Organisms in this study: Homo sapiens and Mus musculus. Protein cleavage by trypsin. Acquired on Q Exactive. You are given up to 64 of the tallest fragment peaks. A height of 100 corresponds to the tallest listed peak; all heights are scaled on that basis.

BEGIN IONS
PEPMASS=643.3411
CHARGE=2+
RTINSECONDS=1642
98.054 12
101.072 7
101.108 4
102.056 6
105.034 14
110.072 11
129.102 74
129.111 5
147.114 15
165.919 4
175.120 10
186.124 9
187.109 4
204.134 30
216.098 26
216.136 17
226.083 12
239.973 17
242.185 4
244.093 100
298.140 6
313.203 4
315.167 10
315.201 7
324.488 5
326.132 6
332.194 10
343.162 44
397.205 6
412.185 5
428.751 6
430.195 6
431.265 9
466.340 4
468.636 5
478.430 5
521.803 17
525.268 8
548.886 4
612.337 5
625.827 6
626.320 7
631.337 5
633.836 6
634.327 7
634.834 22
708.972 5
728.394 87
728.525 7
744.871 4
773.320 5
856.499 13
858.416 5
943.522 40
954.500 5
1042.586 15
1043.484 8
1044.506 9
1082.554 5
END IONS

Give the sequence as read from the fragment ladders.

Precursor m/z 643.3411 at 2+ works out to 1284.668 Da neutral mass.

y ladder as read from the C-terminus, with water plus a proton (19.018) as the base:
y1 147.114: +128.096 = K
y2 204.134: +57.020 = G
y3 332.194: +128.060 = Q
y4 431.265: +99.071 = V
y6 631.337: +200.072 = possibly A + E, or C + P
y7 728.394: +97.057 = P
y8 856.499: +128.105 = K
y9 943.522: +87.023 = S
y10 1042.586: +99.064 = V
Remaining mass between the last y ion and MH+: 243.09 = possibly D + Q, or E + N, or G + W

Reading from the N-terminal end, the b series starts at a proton (1.007):
b2 244.093: +243.086 = possibly D + Q, or E + N, or G + W
b3 343.162: +99.069 = V
b4 430.195: +87.033 = S
b? 954.500: +524.305 = a gap of unknown composition
b? 1082.554: +128.054 = Q
End of the b ladder to MH+ - H2O: 185.11 = possibly G + K

Sequence with mass gaps: {243.086}VSKP{200.072}VQGK.

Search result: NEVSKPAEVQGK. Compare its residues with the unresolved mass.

243.086: NE, 243.086 by calculation
200.072: AE, 200.080 by calculation
Its calculated mass is 1284.667 Da, and the precursor gives 1284.668.

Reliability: 99%
What each peak is: 244.093 -> b2+ | 728.394 -> y7+ | 129.102 -> y1-H2O+ | 343.162 -> b3+ | 943.522 -> y9+ | 204.134 -> y2+ | 216.098 -> a2+ | 634.834 -> p-NH3++ | 521.803 -> y10++ | 216.136 -> internal SK | 147.114 -> y1+ | 1042.586 -> y10+ | 856.499 -> y8+ | 226.083 -> b2-H2O+ | 315.167 -> a3+ | 332.194 -> y3+ | 431.265 -> y4+ | 186.124 -> y2-H2O+ | 525.268 -> internal PAEVQ | 315.201 -> internal VSK | 634.327 -> p-H2O++ | 101.072 -> immonium Q | 428.751 -> y8++ | 430.195 -> b4+ | 326.132 -> b3-NH3+ | 102.056 -> immonium E | 298.140 -> internal PAE | 631.337 -> y6+ | 412.185 -> b4-H2O+ | 954.500 -> b9+ | 1082.554 -> b10+ | 101.108 -> immonium K | 187.109 -> y2-NH3+